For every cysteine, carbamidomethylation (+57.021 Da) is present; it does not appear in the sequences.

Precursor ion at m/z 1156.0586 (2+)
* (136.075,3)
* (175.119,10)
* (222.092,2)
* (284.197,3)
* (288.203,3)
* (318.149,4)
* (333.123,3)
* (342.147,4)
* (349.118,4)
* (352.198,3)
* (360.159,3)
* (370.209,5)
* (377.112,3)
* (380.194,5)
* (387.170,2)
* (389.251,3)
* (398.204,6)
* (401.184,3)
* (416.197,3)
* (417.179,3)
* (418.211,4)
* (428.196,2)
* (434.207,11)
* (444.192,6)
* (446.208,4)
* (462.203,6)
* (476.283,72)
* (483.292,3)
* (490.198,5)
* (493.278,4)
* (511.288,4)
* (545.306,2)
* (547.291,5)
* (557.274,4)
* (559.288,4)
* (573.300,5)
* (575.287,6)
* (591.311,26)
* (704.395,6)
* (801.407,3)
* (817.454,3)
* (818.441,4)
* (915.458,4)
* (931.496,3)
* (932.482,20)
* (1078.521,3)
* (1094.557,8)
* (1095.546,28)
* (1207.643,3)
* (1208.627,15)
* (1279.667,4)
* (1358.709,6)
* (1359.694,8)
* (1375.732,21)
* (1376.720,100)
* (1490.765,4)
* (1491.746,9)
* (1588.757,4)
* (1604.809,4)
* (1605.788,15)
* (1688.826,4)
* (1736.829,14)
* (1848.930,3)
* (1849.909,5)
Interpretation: GSM[Oxidation]GLLMNDPALYNNLN[Deamidated]STLR
P(correct): 99%
Formula: C97H159N27O34S2
Theoretical neutral mass: 2310.0984 Da
Precursor error: +1.8 ppm
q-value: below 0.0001
Neutral mass: 2310.103 Da
What each peak is:
ion	m/z
y1	175.12
y2	288.20
y3	389.25
y4	476.28
y5	591.31
y6	704.40
y7	818.44
y8	932.48
y9	1095.55
y10	1208.63
y11	1279.67
y12	1376.72
y13	1491.75
y14	1605.79
y15	1736.83
y16	1849.91
b4	349.12
b5	462.20
b6	575.29
y5-H2O	573.30
y7-NH3	801.41
y8-NH3	915.46
y9-NH3	1078.52
y12-H2O	1358.71
y12-NH3	1359.69
y14-NH3	1588.76
b5-CH4SO	398.20
b5-H2O	444.19
b6-CH4SO	511.29
b6-H2O	557.27
a5	434.21
a6	547.29
internal GLL	284.20
internal M[Oxidation]GL	318.15
internal PALYN	559.29
immonium Y	136.08

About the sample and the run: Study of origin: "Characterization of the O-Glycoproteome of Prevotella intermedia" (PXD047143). organism=Prevotella intermedia ATCC 25611 = DSM 20706. Experimental condition: strain: ATCC 25611. The proteins had been digested by trypsin. What were the spectra measured on? Orbitrap Fusion Lumos.